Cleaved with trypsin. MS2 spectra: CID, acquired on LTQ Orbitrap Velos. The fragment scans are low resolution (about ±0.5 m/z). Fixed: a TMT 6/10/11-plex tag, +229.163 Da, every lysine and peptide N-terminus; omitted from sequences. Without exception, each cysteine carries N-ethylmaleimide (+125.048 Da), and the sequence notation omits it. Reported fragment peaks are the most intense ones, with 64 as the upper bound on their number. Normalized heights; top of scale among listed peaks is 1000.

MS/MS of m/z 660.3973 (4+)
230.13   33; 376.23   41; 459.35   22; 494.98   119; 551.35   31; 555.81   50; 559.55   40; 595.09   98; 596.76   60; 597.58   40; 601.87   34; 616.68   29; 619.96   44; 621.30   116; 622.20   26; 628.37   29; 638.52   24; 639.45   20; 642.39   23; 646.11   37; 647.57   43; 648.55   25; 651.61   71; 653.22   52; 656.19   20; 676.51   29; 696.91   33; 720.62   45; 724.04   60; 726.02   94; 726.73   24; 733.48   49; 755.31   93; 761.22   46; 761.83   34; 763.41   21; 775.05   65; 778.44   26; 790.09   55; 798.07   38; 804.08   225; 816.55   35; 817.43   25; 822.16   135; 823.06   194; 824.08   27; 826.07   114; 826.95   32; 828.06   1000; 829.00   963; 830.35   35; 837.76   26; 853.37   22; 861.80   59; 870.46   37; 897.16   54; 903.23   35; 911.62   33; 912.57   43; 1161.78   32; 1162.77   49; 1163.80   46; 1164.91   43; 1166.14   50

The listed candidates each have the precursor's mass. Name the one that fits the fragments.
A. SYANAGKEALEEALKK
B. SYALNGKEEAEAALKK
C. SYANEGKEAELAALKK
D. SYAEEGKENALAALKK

Answer: B

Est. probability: 0.99
Explained peaks: y1+ = 376.23, y2+ = 733.48, y5++ = 494.98, y7++ = 595.09, y9++ = 724.04, y11+++ = 621.30, y15++ = 1161.78, b3+ = 551.35, b5+ = 778.44, b9++ = 726.02, b11++ = 826.07, b13++ = 897.16, b15+++ = 755.31